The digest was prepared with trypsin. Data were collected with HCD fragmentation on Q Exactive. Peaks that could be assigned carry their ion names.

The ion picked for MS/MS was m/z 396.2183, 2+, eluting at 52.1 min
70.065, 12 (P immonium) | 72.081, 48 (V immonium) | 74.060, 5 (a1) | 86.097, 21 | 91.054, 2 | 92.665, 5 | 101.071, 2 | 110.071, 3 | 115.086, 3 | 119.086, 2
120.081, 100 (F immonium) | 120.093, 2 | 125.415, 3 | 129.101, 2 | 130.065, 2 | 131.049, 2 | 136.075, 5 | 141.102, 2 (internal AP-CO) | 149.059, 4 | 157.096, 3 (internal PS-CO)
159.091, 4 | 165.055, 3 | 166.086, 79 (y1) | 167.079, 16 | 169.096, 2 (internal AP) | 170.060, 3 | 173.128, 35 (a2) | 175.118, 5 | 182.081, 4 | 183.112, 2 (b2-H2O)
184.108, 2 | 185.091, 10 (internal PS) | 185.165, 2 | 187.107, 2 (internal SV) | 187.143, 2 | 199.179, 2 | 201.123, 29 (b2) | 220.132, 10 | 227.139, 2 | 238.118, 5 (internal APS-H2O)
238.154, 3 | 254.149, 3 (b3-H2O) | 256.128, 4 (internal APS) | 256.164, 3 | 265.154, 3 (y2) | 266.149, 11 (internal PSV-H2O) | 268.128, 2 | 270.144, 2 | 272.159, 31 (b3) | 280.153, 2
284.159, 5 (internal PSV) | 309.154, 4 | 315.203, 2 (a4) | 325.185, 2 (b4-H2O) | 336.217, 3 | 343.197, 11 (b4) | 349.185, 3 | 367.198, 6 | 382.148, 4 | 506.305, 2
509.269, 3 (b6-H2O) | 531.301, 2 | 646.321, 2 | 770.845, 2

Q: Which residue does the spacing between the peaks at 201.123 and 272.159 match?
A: The gap amounts to 71.036; the matching residue is alanine (A) at residue mass 71.037.

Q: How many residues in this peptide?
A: 8 residues in total.

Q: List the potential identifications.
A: TVAAPSVF
Match probability: 0.95

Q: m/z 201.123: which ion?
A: m/z 201.123: b2, the first 2 residues (TV), charge 1+.

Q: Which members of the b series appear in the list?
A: b2, b3 and b4.

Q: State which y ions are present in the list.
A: y1 and y2.

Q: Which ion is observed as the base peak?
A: It is F immonium at m/z 120.081: the immonium ion of phenylalanine.